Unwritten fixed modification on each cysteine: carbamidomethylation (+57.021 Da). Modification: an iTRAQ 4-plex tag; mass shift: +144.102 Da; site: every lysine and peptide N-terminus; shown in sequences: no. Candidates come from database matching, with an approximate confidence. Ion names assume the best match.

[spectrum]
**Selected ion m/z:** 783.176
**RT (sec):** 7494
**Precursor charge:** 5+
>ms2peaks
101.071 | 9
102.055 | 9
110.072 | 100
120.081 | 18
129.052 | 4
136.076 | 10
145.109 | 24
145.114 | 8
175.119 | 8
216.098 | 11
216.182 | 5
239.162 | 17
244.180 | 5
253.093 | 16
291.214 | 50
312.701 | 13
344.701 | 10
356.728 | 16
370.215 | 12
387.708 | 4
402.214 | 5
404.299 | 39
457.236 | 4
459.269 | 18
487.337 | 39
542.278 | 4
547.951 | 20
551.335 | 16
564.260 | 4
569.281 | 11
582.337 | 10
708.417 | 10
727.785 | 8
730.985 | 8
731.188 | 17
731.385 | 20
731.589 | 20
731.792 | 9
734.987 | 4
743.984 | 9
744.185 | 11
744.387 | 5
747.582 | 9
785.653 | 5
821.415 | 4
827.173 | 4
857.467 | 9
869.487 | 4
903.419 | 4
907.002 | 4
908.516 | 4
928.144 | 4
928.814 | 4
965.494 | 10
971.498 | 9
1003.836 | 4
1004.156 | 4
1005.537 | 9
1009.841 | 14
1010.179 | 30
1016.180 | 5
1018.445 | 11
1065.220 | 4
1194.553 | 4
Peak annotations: 291.214 (y1); 404.299 (y2); 551.335 (y3); 344.701 (y4^2); 402.214 (y5^2); 569.281 (y12^3); 244.180 (b1); 459.269 (b3); 487.337 (y3-CH4SO); 312.701 (y4-CH4SO^2); 370.215 (y5-CH4SO^2); 869.487 (b7-H3PO4); 857.467 (b13-H3PO4^2); 907.002 (b14-H3PO4^2); 216.182 (a1); 101.071 (Q immonium); 102.055 (E immonium); 110.072 (H immonium); 136.076 (Y immonium); 145.109 (whole tag)
Leading candidate: VSQVS[Phospho]LESLEKENVQS[Phospho]PRYLEEDDHM[Oxidation]IK picked at isotope +1
Match confidence: 70%
Alternatives: VSQVS[Phospho]LESLEKENVQSPRY[Phospho]LEEDDHM[Oxidation]IK picked at isotope +1 (confidence 15%)
The site of the modification is ambiguous.
From protein: Nestin (Nes, Q6P5H2)
Residues: 879-906
Taxon: Mus musculus
Observed mass: 3910.844 Da (M+1 peak)

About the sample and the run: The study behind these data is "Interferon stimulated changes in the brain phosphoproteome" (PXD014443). The sample material stems from Mus musculus. Sample details: material: primary astrocytes; extract: singly phosphorylated peptides; fraction: 2. Enzyme used for proteolysis: trypsin. Tandem mass spectra were obtained on Q Exactive.